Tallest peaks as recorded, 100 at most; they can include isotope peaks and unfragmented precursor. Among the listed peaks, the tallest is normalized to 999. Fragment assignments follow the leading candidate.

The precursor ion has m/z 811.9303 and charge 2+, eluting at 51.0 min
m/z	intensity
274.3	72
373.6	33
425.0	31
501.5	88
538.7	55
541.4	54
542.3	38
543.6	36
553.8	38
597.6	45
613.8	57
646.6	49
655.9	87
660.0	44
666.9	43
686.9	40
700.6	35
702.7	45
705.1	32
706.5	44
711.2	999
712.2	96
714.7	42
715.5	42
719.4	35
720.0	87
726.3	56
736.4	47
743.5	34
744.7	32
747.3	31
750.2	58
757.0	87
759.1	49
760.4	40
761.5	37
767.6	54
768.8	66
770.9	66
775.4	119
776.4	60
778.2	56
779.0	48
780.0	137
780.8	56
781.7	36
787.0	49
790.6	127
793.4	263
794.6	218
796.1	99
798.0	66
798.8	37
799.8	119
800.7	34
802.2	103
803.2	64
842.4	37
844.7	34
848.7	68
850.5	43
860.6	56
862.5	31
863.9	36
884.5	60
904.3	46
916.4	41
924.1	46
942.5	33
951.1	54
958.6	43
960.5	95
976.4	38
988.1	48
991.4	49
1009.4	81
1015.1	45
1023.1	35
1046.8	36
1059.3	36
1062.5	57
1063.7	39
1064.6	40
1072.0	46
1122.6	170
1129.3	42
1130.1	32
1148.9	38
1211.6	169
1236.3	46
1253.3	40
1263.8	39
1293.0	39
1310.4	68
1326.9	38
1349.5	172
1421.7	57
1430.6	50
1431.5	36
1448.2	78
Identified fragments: 274.3 -> y(2) | 501.5 -> y(4) | 1064.6 -> y(9) | 1211.6 -> y(10) | 655.9 -> y(11)++ | 720.0 -> y(12)++ | 775.4 -> b(7) | 1009.4 -> b(9) | 1122.6 -> b(10) | 1349.5 -> b(12) | 743.5 -> y(6)-H2O | 711.2 -> y(12)-H2O++ | 541.4 -> b(5)-H2O | 991.4 -> b(9)-H2O
Rank 1: ALQVM[Oxidation]DTSFLNIVR - 99%
PTMs: oxidation on M5 | Chemical formula: C71H119N19O22S | Precursor mass error: -2.3 ppm | Matched intensity: 32% | Neutral mass: 1621.846 Da

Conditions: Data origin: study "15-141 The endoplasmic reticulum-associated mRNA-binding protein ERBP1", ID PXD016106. Organism(s): Trypanosoma brucei. The sample: material: bloodstream-form cells, affinity-purified protein complexes; extract: tandem affinity purification eluate. The digesting enzyme was trypsin. Fragment spectra were generated by CID and measured on LTQ Orbitrap. Fragment m/z values are accurate only to about 0.5.